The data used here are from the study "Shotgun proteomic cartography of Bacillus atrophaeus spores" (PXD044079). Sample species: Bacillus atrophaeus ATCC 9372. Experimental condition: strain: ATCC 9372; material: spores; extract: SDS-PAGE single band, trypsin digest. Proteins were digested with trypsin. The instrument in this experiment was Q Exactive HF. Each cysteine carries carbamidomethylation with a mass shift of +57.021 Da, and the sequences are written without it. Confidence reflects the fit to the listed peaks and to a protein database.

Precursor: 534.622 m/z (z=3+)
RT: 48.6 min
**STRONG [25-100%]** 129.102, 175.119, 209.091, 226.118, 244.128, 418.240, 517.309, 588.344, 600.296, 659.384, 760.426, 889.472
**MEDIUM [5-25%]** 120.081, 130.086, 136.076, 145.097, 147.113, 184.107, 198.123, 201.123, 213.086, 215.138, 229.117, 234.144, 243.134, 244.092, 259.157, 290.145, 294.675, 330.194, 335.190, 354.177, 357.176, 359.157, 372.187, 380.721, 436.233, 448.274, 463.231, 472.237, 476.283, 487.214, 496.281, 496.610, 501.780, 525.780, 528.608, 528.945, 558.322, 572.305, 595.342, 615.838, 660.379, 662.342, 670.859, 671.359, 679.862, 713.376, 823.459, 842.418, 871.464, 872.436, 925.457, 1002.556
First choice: DKQDILETAAVKDR (99%)
PTMs: none
Chemical formula: C67H116N20O25
Monoisotopic mass: 1600.8420 Da
Intensity explained: 72%
Bond coverage: 12 of 13
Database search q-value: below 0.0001
Source protein: Lon protease (lon, A0ABM5LZH6)
Organism: Bacillus atrophaeus
Order taken from the database: D1-K2
Ions assigned: 588.344 (y5), 760.426 (y7), 659.384 (y6), 226.118 (b2-H2O), 889.472 (y8), 517.309 (y4), 418.240 (y3), 175.119 (y1), 244.128 (b2), 600.296 (b5), 380.721 (y7^2+), 671.359 (y12-NH3^2+), 1002.556 (y9), 615.838 (y11^2+), 679.862 (y12^2+), 670.859 (y12-H2O^2+), 713.376 (b6), 244.092 (internal-QD), 357.176 (internal-QDI), 330.194 (y6^2+), 436.233 (y8-H2O^2+), 487.214 (b4), 290.145 (y2), 372.187 (b3), 501.780 (y9^2+), 528.945 (precursor-NH3^3+), 294.675 (y5^2+), 259.157 (y4^2+), 243.134 (internal-LE), 558.322 (y10^2+), 229.117 (internal-DI), 842.418 (b7), 201.123 (internal-DI-CO), 572.305 (a5), 528.608 (precursor-H2O^3+), 354.177 (b3-H2O), 215.138 (internal-LE-CO), 472.237 (b8^2+), 925.457 (b8-H2O), 871.464 (y8-H2O), 463.231 (b8-H2O^2+), 872.436 (y8-NH3)
Probable second peptide in the scan: DKDIFITSK [z=2] - 147.113 (y1), 234.144 (y2), 335.190 (y3), 359.157 (b3), 448.274 (y4), 595.342 (y5)